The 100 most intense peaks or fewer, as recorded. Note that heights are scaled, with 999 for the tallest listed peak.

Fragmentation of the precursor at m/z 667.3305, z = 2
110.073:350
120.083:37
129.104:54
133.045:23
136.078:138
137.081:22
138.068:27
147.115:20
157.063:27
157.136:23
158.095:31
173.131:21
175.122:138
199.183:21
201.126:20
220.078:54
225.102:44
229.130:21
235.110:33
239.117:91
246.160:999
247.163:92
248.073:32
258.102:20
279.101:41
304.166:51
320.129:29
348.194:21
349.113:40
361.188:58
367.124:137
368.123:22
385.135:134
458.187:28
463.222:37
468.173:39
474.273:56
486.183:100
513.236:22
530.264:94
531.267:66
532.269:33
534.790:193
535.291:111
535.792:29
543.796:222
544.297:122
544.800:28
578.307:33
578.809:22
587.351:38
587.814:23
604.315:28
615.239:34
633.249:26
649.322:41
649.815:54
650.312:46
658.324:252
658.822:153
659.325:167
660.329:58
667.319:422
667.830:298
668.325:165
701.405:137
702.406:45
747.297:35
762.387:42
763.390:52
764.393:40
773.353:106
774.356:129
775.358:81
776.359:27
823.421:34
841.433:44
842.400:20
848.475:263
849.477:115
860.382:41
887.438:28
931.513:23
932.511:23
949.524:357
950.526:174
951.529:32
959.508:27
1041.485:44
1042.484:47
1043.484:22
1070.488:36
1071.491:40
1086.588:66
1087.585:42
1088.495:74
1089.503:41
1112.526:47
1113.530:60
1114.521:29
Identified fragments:
y1 175.12
y2 246.16
y3 361.19
y4 474.27
y6 701.41
y7 848.48
y8 949.52
y9 1086.59
y9²⁺ 543.80
b2 248.07
b3 385.14
b4 486.18
b5 633.25
b6 747.30
b7 860.38
b9 1088.50
y1-NH3 158.10
y2-NH3 229.13
y8-H2O 931.51
y9-H2O²⁺ 534.79
y10-H2O²⁺ 578.31
b3-H2O 367.12
b4-H2O 468.17
b5-H2O 615.24
b9-H2O 1070.49
a1 133.05
a2 220.08
a4 458.19
precursor-H2O²⁺ 658.32
int(SH) 225.10
int(HT) 239.12
immonium H 110.07
immonium F 120.08
y2 isotope 247.16
b3-H2O isotope 368.12
y9-H2O²⁺ isotope 535.29
y9-H2O²⁺ 2nd isotope 535.79
y9²⁺ isotope 544.30
y9²⁺ 2nd isotope 544.80
y10-H2O²⁺ isotope 578.81
precursor-H2O²⁺ isotope 658.82
precursor-H2O²⁺ 2nd isotope 659.33
y6 isotope 702.41
y7 isotope 849.48
y8-H2O isotope 932.51
y8 isotope 950.53
y8 2nd isotope 951.53
b9-H2O isotope 1071.49
y9 isotope 1087.59
b9 isotope 1089.50
What it could be:
  C(cam)SHTFNLLDAR (near certain, 99%)
Modifications: carbamidomethylation on C1
Elemental formula: C56H88N18O18S
Monoisotopic mass: 1332.6245 Da
Error: +16.5 ppm
Bond coverage: 9 of 10
Observed mass: 1332.646 Da
Residues whose order the peaks leave open: C1-S2
Likely interfering peptide: KGFAEASAYDAIDGAPEER/3 at m/z 666.32, with y2 304.17, y4 530.26, b6 604.32, b8 762.39, y7 773.35

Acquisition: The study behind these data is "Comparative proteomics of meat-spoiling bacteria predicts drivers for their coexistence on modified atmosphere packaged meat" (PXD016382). Experimental condition: material: bacterial cells; medium: meat simulation medium; time: exponential growth phase. The sample was digested using trypsin. MS instrument: Q Exactive HF-X | fragmentation: HCD.